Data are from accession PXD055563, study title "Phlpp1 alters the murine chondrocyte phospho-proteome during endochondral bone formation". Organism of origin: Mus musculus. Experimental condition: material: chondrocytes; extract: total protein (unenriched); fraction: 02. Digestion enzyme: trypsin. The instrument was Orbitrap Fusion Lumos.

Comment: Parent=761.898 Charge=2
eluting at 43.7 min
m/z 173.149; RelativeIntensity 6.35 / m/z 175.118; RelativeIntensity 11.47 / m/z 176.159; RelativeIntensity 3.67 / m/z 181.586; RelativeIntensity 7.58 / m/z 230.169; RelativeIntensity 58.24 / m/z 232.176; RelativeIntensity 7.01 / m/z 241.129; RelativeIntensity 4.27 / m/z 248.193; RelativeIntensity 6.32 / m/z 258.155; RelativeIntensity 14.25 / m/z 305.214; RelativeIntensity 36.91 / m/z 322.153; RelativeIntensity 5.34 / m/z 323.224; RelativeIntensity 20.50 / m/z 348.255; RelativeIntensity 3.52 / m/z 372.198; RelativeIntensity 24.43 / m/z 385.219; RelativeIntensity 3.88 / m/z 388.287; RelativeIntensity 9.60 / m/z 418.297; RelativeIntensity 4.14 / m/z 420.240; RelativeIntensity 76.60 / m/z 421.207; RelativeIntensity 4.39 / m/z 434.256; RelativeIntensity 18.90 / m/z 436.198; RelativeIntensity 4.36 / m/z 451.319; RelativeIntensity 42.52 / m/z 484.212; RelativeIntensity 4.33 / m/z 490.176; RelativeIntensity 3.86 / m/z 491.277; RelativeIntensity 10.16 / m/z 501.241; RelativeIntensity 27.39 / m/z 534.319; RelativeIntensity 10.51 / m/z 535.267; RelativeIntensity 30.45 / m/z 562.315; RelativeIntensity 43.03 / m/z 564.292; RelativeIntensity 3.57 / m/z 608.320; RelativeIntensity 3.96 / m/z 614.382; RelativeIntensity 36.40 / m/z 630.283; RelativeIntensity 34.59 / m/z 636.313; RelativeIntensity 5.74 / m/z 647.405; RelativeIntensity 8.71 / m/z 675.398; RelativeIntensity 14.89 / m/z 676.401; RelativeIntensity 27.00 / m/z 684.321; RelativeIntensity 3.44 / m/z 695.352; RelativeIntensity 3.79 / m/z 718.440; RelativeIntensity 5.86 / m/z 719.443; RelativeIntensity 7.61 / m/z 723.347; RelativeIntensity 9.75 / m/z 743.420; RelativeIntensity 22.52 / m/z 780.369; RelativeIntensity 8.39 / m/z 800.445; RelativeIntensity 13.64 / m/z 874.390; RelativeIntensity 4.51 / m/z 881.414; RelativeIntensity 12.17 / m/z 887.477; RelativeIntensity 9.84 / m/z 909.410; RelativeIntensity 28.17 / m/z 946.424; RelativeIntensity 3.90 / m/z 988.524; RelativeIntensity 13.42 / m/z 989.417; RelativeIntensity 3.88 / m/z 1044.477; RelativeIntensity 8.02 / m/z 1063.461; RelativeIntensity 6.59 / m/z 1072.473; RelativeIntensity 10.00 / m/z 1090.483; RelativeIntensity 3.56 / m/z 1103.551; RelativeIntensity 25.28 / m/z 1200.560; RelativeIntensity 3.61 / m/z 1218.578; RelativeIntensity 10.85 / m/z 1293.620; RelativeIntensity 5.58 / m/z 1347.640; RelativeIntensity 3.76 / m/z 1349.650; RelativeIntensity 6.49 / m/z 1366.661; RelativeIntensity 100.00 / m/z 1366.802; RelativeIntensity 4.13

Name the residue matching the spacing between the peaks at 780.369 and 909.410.
Difference 129.041, in line with glutamate (E) (residue mass 129.043).

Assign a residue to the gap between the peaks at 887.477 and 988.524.
A gap of 101.047 fits threonine (T), residue mass 101.048.

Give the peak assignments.
451.319 (y1), 614.382 (y2), 743.420 (y3), 800.445 (y4), 887.477 (y5), 988.524 (y6), 1103.551 (y7), 420.240 (b1), 535.267 (b2), 636.313 (b3), 723.347 (b4), 780.369 (b5), 909.410 (b6), 1072.473 (b7), 608.320 (a3), 695.352 (a4), 881.414 (a6), 1044.477 (a7), 305.214 (intact tag)

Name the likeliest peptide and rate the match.
[TMTpro]-N[Deamidated]DTSGEYK[TMTpro]
ID confidence: secure

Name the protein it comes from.
Annexin A6 (Anxa6, P14824), residues 307 to 314; it is shared, with other genes numbering 1.

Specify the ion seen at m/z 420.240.
Peak at m/z 420.240, assigned b1: the first residue (N), charge 1+.

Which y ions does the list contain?
y1, y2, y3, y4, y5, y6 and y7.

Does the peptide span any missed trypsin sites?
None were missed.